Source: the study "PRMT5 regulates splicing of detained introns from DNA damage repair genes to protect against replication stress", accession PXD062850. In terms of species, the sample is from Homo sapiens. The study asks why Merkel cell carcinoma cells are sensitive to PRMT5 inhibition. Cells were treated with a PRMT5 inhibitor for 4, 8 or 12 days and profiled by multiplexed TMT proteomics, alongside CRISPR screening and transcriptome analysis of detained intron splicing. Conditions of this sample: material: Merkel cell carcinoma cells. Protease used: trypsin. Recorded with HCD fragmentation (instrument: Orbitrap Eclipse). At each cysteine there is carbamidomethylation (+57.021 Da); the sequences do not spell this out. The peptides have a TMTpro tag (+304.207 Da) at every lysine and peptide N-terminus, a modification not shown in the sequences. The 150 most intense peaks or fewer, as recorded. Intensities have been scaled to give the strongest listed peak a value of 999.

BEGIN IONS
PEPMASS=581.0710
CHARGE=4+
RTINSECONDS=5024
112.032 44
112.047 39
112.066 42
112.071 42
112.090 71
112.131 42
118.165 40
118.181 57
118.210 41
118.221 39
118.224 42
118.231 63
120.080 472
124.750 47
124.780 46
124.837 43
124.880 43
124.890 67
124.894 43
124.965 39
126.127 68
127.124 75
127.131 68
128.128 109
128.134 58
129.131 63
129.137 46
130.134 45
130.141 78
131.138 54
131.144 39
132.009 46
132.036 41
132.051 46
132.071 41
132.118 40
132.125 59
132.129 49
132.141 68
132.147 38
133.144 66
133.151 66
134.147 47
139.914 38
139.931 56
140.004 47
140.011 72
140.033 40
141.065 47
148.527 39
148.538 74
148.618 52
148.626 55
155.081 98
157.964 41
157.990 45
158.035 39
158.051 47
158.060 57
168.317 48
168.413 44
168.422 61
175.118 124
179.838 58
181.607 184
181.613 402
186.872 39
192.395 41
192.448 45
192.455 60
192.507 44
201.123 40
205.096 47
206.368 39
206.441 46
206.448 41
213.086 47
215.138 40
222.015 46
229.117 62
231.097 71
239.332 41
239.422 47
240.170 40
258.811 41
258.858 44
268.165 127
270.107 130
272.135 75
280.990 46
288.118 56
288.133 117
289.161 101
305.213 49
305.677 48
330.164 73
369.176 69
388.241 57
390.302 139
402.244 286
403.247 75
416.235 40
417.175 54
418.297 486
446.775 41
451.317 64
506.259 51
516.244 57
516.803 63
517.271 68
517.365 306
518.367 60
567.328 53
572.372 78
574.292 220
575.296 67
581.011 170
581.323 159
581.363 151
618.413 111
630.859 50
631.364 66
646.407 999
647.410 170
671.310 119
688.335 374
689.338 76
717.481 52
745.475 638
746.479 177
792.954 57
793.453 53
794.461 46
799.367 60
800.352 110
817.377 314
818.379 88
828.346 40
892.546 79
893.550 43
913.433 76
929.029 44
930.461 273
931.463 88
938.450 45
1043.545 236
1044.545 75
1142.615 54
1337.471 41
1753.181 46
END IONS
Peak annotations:
y1 +R	175.118
y2 +N	289.161
y3 +I	402.244
y4 +D	517.271
y5 +G	574.292
y6 +N	688.335
y7 +E	817.377
y8 +L	930.461
y9 +L	1043.545
y10 +V	1142.615
b1 +I	418.297
b2 +V	517.365
b3 +E	646.407
b4 +V	745.475
b5 +F	892.546
y2-NH3	272.135
y6-NH3	671.310
y7-H2O	799.367
y7-NH3	800.352
y8-NH3	913.433
a1	390.302
a3	618.413
a4	717.481
VE-CO internal	201.123
FG internal	205.096
TE-H2O internal	213.086
VE internal	229.117
TE internal	231.097
GTE-H2O internal	270.107
GTE internal	288.118
TEV internal	330.164
immonium F	120.080
cleaved tag	305.213
reporter ion	126.127
reporter ion	127.124
reporter ion	127.131
reporter ion	128.128
reporter ion	128.134
reporter ion	129.131
reporter ion	129.137
reporter ion	130.134
reporter ion	130.141
reporter ion	131.138
reporter ion	131.144
reporter ion	132.141
reporter ion	132.147
reporter ion	133.144
reporter ion	133.151
reporter ion	134.147
y3 13C	403.247
b2 13C	518.367
y5 13C	575.296
b3 13C	647.410
y6 13C	689.338
b4 13C	746.479
y7 13C	818.379
b5 13C	893.550
y8 13C	931.463
y9 13C	1044.545
Assignment: IVEVFGTEVLLENGDINR
ID confidence: very strong, 99%
Modified residues: only the fixed ones | Chemical formula: C97[13C]7H170N24[15N]2O33 | Matched intensity: 60% | Bonds covered: 15 of 17 | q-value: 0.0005 | From protein: Dephospho-CoA kinase domain-containing protein (DCAKD, Q8WVC6) | Residues: 49-66 | Protein's organism: Homo sapiens | Order not fixed by the main ion series: G6-E8